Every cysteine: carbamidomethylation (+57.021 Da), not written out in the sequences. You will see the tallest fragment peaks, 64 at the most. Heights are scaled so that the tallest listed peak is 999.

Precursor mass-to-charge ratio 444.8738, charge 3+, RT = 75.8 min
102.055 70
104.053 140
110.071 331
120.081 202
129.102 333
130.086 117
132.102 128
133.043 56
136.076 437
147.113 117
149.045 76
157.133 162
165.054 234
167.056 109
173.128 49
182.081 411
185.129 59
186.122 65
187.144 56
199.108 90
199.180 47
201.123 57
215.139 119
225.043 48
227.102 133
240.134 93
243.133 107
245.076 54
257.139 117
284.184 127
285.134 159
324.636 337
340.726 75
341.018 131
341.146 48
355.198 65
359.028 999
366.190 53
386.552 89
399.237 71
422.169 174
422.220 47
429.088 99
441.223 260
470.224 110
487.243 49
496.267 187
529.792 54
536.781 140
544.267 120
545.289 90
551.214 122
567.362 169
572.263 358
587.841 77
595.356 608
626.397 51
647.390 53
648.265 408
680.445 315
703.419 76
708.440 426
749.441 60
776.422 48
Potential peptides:
- HFVGMLPEKDC: secure, 99%
Modified residues: only the fixed ones | Chemical formula: C58H89N15O17S2 | Calculated monoisotopic mass: 1331.6002 Da | Matched intensity: 30% | Backbone bonds with an ion: 6 of 10 | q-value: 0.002 | From protein: Destrin (DSTN, P60981) | Location: 70-80 | Species: Homo sapiens | Observed mass: 1331.600 Da | Peptide ends: one end was not made by the enzyme | Residues whose order the peaks leave open: H1-F2, V3-G4, K9-C11
Interpreted peaks: y3 at 422.169; y4 at 551.214; y5 at 648.265; y5(2+) at 324.636; b2 at 285.134; b4 at 441.223; b5 at 572.263; b3-18 at 366.190; a2 at 257.139; a5 at 544.267; PEK internal at 355.198; PEKD internal at 470.224; immonium E at 102.055; immonium M at 104.053; immonium H at 110.071; immonium F at 120.081; immonium C(cam) at 133.043

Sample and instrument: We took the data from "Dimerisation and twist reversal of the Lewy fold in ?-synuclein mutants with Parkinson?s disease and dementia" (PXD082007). The biological material was derived from Homo sapiens. Recorded for this sample: material: brain; extract: sarkosyl-insoluble fraction; method: label-free LC-MS/MS, Q Exactive Plus. Enzyme used for proteolysis: trypsin. Method used for fragmentation: HCD.